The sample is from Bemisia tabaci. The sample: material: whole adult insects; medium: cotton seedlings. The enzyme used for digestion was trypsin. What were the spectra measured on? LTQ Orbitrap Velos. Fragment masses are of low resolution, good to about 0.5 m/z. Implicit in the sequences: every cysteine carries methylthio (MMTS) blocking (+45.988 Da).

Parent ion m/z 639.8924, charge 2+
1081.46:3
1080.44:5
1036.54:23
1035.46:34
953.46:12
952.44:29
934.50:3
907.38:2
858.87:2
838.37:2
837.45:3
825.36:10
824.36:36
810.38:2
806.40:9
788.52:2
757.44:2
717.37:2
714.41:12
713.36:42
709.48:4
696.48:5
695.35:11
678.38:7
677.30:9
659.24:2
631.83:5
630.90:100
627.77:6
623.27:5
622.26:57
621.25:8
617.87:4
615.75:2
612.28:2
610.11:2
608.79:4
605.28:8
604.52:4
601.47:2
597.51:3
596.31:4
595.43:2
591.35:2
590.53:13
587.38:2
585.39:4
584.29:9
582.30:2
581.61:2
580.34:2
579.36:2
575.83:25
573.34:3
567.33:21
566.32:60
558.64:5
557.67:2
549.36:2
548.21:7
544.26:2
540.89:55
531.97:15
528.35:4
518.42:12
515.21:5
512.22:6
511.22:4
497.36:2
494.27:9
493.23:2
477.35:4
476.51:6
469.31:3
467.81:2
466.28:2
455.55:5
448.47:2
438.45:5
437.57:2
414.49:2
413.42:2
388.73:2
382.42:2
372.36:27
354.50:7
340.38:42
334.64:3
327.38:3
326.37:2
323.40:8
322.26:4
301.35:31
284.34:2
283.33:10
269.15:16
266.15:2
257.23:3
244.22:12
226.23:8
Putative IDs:
* VVKKEEPPKPK (firm)
Formula: C59H103N15O16
Monoisotopic mass: 1277.7707 Da
Explained intensity: 55%
Bonds covered: 9 of 10
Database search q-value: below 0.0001
From protein: Large ribosomal subunit protein eL33 (BEMITA_LOCUS5213, A0A9P0F2F5)
Protein positions: 31-41
Species: Bemisia tabaci
Neutral mass: 1277.770 Da
Order taken from the database: P10-K11
Peak annotations:
* 244.22 = y_2
* 372.36 = y_3
* 469.31 = y_4
* 518.42 = b_9^2+
* 531.97 = y_9-H2O^2+
* 540.89 = y_9^2+
* 566.32 = y_5
* 584.29 = b_5
* 585.39 = b_5 isotope
* 590.53 = y_10^2+
* 630.90 = prec-H2O^2+
* 677.30 = y_6-H2O
* 695.35 = y_6
* 713.36 = b_6
* 714.41 = b_6 isotope
* 806.40 = y_7-H2O
* 810.38 = b_7
* 824.36 = y_7
* 825.36 = y_7 isotope
* 934.50 = y_8-H2O
* 952.44 = y_8
* 953.46 = y_8 isotope
* 1035.46 = b_9
* 1036.54 = b_9 isotope